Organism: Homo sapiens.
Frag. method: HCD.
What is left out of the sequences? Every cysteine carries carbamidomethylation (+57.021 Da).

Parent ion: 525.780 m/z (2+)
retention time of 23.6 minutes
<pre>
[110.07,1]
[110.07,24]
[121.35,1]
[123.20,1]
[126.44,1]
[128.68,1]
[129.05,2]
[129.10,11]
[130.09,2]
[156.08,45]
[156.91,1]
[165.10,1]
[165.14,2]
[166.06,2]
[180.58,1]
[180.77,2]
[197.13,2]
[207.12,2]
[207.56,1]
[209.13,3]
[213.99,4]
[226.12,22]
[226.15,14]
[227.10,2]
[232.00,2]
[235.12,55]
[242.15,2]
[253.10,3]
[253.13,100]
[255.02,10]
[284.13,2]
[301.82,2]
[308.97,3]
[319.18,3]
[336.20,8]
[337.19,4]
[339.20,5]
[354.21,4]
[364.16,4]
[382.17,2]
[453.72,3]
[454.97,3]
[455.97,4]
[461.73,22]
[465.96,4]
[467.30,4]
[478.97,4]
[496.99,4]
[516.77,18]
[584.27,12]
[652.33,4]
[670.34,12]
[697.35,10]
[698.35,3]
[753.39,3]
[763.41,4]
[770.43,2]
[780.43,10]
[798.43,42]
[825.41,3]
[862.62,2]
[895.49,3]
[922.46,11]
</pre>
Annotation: imm. H at 110.07, y1 at 156.08, b2-NH3 at 209.13, int. PQ at 226.12, b2 at 226.15, int. EP at 227.10, y2-H2O at 235.12, int. QI at 242.15, y2 at 253.13, b3-H2O at 336.20, b3-NH3 at 337.19, int. PQI at 339.20, b3 at 354.21, y3-H2O at 364.16, y3 at 382.17, y8++ at 461.73, b4 at 467.30, precursor-H2O++ at 516.77, y5 at 584.27, int. PQITTE at 670.34, y6 at 697.35, b7-H2O at 780.43, b7 at 798.43, y7 at 825.41, b8 at 895.49, y8 at 922.46
Proposed peptide: KPQITTEPH [almost certain]
Chemical formula: C46H75N13O15
Backbone bonds with an ion: 7 of 8
Order not fixed by the main ion series: none